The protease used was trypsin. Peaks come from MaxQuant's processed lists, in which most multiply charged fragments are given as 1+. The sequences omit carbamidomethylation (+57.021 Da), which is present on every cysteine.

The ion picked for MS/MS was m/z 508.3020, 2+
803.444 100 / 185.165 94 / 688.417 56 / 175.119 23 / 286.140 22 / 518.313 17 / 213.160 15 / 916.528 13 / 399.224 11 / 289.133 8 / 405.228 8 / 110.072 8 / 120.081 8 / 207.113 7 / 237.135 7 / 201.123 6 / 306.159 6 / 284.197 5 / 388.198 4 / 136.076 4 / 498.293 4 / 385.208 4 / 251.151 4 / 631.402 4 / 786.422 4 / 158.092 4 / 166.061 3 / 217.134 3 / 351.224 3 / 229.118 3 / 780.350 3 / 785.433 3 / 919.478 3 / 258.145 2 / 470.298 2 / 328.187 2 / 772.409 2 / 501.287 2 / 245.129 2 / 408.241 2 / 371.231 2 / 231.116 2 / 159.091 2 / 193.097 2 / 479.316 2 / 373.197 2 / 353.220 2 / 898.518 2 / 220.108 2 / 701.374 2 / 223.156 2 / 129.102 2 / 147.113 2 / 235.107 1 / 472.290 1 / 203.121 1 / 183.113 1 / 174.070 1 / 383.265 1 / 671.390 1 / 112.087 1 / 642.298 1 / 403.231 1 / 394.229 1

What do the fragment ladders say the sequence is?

From precursor m/z 508.3020 and charge 2+, the neutral mass comes to 1014.589 Da.

y ladder, starting at 19.018 for water plus a proton, read from the C-terminus:
y1 175.119: +156.101 = R
y2 306.159: +131.040 = M
y3 405.228: +99.069 = V
y4 518.313: +113.085 = L/I
y5 631.402: +113.089 = L/I
y6 688.417: +57.015 = G
y7 803.444: +115.027 = D
y8 916.528: +113.084 = L/I
The whole peptide (MH+) lies 99.07 above the last y ion, matching V

The b series goes from the N-terminus, and its starting value is a proton (1.007):
b2 213.160: +212.153 = maybe L/I + V; order not shown
b3 328.187: +115.027 = D
b4 385.208: +57.021 = G
b5 498.293: +113.085 = L/I

The peptide assignment is VIDGLLVMR, for which the calculated mass is 1014.590 Da. The mass differences alone cannot distinguish L from I.

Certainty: very high, 99%
Interpreted peaks: 112.087 imm. R-NH3 | 158.092 y1-NH3 | 175.119 y1 | 185.165 a2 | 201.123 int ID-CO | 203.121 int VM-CO | 213.160 b2 | 229.118 int ID | 231.116 int VM | 284.197 int GLL | 286.140 int IDG | 289.133 y2-NH3 | 306.159 y2 | 328.187 b3 | 383.265 int GLLV | 385.208 b4 | 388.198 y3-NH3 | 399.224 int IDGL | 405.228 y3 | 470.298 a5 | 498.293 b5 | 501.287 y4-NH3 | 518.313 y4 | 631.402 y5 | 671.390 y6-NH3 | 688.417 y6 | 785.433 y7-H2O | 786.422 y7-NH3 | 803.444 y7 | 898.518 y8-H2O | 916.528 y8